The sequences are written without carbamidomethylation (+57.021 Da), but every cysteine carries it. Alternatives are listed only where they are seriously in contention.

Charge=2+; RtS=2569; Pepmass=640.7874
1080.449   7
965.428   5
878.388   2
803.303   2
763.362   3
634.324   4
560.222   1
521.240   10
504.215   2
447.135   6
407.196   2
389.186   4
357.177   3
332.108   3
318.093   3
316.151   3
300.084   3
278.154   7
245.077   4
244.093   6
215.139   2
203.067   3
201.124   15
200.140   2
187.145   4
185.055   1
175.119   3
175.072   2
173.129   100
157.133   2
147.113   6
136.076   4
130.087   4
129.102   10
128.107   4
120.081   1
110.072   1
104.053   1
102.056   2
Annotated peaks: 147.113 [y1 +K], 278.154 [y2 +M], 407.196 [y3 +E], 521.240 [y4 +N], 634.324 [y5 +I], 763.362 [y6 +E], 878.388 [y7 +D], 965.428 [y8 +S], 1080.449 [y9 +D], 201.124 [b2 +SL], 316.151 [b3 +D], 129.102 [y1-H2O], 130.087 [y1-NH3], 389.186 [y3-H2O], 504.215 [y4-NH3], 173.129 [a2], 175.072 [internal DS-CO], 185.055 [internal DS-H2O], 203.067 [internal DS], 244.093 [internal NE], 245.077 [internal DE], 300.084 [internal DSD-H2O], 318.093 [internal DSD], 332.108 [internal SDE], 357.177 [internal EIN], 447.135 [internal DSDE], 102.056 [E immonium], 104.053 [M immonium]
Proposed peptide: SLDSDEINEMK, 99%
Precursor error: +0.0 ppm
Cleavages seen: 9 of 10
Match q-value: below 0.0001
Order not fixed by the main ion series: S1-L2

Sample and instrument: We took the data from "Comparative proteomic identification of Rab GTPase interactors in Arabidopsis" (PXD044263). The sample comes from Arabidopsis thaliana. Recorded for this sample: strain: Col-0; material: roots; treatment: naphthyl acetic acid; dose: 5 µM; time: 3 days after treatment (17 days growth); medium: 0.3x Murashige and Skoog, 1% sucrose, liquid; extract: anti-GFP co-immunoprecipitation of crosslinked microsomes. Peptides were produced with trypsin as the protease. The data come from Q Exactive.